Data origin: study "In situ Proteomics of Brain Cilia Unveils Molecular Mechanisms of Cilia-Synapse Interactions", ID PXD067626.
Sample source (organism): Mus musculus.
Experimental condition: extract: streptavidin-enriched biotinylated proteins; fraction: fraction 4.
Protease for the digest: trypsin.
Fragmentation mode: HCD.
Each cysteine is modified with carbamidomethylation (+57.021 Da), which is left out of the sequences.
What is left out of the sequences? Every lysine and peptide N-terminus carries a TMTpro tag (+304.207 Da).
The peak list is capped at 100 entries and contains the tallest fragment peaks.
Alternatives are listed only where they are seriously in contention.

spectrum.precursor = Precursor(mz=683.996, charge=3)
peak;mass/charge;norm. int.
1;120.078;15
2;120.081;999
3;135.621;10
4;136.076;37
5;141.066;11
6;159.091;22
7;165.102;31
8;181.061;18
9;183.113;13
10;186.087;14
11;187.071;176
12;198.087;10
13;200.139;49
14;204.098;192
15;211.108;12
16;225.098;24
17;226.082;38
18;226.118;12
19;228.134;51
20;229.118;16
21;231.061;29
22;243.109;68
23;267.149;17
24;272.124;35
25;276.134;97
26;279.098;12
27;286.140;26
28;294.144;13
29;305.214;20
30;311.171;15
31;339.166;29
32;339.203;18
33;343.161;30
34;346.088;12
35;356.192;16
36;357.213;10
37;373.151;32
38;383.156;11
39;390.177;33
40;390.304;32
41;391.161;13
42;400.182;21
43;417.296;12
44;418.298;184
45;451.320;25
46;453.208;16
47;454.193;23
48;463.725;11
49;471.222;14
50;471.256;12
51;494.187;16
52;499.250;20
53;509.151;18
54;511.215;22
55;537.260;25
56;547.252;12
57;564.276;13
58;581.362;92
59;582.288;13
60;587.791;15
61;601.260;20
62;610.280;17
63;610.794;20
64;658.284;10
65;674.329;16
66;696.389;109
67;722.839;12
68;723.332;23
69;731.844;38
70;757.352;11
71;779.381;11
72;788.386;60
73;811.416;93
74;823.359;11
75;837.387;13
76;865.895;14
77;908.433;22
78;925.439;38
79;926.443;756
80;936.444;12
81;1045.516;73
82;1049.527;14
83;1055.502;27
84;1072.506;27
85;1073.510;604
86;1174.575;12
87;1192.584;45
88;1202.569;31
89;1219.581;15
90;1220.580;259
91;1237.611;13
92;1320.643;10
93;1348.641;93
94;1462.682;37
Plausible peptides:
  IYDDDFFQNLDGVAN	very high
PTMs: only the fixed ones
Molecular formula: C86[13C]7H133N19[15N]2O31
Bond coverage: 10 of 14
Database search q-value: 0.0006
Source protein: Ubiquitin-like modifier-activating enzyme 1 (Uba1, Q02053)
Taxon: Mus musculus
Order not fixed by the main ion series: L10-V13, A14-N15
Annotated peaks: imm(F) 120.081 | imm(Y) 136.076 | y2-H2O 186.087 | y2-NH3 187.071 | internal-NL-CO 200.139 | y2 204.098 | internal-NL 228.134 | internal-LD 229.118 | internal-DD 231.061 | internal-QN 243.109 | internal-DGV 272.124 | internal-FQ 276.134 | internal-YD 279.098 | y3-NH3 286.140 | whole tag 305.214 | y4-NH3 343.161 | internal-DDD 346.088 | internal-QNL 356.192 | internal-FQN 390.177 | a1 390.304 | internal-NLDG 400.182 | b1 418.298 | internal-QNLD 471.222 | internal-YDDD 509.151 | b2 581.362 | b3 696.389 | b4 811.416 | b5-H2O 908.433 | b5 926.443 | a6 1045.516 | b6-H2O 1055.502 | b6 1073.510 | a7 1192.584 | b7-H2O 1202.569 | b7 1220.580 | a8 1320.643 | b8 1348.641 | b9 1462.682